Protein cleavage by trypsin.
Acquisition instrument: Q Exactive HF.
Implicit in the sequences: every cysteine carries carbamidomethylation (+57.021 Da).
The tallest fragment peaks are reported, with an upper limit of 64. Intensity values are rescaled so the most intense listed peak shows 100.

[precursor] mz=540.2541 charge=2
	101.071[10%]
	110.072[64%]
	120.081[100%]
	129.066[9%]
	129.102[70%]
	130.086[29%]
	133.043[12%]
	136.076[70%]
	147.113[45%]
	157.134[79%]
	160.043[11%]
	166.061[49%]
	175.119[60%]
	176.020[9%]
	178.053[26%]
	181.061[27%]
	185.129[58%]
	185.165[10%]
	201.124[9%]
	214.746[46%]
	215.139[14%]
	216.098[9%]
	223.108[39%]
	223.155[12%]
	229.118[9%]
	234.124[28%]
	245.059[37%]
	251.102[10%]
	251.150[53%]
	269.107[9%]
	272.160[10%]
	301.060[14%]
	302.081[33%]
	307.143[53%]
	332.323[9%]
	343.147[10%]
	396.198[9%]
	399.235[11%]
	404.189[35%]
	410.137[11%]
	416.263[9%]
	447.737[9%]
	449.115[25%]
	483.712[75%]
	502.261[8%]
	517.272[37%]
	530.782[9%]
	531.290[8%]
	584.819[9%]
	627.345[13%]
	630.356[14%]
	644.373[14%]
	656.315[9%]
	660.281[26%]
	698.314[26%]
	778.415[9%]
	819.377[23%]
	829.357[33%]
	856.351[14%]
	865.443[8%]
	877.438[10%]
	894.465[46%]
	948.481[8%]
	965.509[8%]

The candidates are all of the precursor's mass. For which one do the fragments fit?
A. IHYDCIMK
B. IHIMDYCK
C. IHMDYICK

Answer: C, IHMDYICK. How many b and y ions match? 4 for A, 5 for B and 7 for C.

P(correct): 0.99
Annotated peaks:
110.072  H immonium
129.102  y_1-18
130.086  y_1-17
133.043  C(cam) immonium
136.076  Y immonium
147.113  y_1
223.155  a_2
251.150  b_2
307.143  y_2
410.137  internal MDY
483.712  y_7^2+
660.281  b_5
698.314  y_5
829.357  y_6